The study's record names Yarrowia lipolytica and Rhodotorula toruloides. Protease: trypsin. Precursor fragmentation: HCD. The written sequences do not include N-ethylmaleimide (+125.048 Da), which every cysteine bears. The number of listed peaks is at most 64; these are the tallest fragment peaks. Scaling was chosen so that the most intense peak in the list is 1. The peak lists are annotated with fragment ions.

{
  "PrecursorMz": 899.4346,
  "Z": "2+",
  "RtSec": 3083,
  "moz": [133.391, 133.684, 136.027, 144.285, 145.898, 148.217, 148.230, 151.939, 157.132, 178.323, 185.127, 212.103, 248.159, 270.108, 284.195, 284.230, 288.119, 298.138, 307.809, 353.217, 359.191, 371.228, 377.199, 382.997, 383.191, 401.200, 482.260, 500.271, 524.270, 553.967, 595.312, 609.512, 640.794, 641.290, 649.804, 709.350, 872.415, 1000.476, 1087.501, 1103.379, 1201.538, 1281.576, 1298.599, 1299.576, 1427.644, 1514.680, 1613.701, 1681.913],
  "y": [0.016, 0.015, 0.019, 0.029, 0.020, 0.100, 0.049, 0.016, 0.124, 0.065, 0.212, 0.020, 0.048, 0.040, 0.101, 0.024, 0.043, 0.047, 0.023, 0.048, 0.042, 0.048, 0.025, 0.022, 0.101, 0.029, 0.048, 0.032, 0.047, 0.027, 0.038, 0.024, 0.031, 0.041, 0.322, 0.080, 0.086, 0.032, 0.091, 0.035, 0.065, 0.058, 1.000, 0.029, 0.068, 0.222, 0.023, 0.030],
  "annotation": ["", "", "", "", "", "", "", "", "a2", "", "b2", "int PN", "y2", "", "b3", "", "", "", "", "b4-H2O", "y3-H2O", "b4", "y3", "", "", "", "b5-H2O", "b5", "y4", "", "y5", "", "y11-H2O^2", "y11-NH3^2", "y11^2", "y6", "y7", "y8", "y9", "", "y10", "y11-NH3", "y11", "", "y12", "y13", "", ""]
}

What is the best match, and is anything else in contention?
- ALVSEPNSQYNAFETK | very strong, 99%